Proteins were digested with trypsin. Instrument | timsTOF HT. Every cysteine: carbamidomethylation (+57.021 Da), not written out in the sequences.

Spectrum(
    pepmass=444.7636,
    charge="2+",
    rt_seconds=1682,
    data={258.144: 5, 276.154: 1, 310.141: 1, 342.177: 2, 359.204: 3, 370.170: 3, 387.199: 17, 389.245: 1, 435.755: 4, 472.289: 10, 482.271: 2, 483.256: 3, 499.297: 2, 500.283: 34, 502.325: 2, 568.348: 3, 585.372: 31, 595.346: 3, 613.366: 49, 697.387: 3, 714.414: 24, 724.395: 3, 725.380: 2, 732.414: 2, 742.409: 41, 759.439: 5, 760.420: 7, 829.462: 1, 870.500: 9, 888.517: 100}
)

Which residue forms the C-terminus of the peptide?
Lysine (K).

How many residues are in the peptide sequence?
7 amino acid residues.

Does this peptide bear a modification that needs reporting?
No modification to report.

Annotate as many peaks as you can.
y2 at 276.154, y4 at 502.325, y6 at 732.414, b3 at 387.199, b4 at 500.283, b5 at 613.366, b6 at 742.409, y2-H2O at 258.144, b3-NH3 at 370.170, b4-H2O at 482.271, b4-NH3 at 483.256, b6-H2O at 724.395, b6-NH3 at 725.380, a3 at 359.204, a4 at 472.289, a5 at 585.372, a6 at 714.414, parent-H2O^2 at 435.755, parent at 888.517

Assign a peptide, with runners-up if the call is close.
RTELLEK
Reliability: 0.95

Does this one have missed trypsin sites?
1, after R1.

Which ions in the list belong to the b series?
b3, b4, b5 and b6.

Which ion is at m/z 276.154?
m/z 276.154 corresponds to y2, i.e. the last 2 residues (EK), charge 1+.

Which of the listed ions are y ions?
y2, y4 and y6.